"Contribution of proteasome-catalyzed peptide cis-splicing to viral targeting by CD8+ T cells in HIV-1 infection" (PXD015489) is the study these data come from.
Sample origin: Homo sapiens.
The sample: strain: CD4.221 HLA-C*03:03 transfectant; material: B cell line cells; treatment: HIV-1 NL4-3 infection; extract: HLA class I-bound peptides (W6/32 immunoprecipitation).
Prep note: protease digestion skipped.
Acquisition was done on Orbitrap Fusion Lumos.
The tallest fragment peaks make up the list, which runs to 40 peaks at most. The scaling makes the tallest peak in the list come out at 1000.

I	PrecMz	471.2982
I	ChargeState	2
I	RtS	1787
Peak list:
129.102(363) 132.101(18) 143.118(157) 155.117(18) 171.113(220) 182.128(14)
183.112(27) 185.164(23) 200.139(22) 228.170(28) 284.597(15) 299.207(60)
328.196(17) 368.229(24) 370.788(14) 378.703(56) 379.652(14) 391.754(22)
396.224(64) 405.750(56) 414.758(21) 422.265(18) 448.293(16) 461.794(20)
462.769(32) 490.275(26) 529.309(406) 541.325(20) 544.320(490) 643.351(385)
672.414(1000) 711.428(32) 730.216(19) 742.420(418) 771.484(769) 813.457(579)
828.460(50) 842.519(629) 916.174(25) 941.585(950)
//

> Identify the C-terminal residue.
Leucine or isoleucine [L/I].

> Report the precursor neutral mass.
By the relation M = (m/z − 1.00728) × 2, M is 940.582 Da.

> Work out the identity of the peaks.
y1 (132.10), y5 (544.32), y6 (672.41), y7 (771.48), y8 (842.52), b2 (171.11), b8^2+ (405.75), y6-17^2+ (328.20), a2 (143.12), precursor (941.59), internal VK (228.17)

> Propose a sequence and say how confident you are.
VAVKGRQAL
Probability correct: 99%
Likely co-fragmented peptide: KAVNPGRSL [z=2] - b2 (200.14), b3 (299.21), y5 (529.31), y6 (643.35), y7 (742.42), y8 (813.46)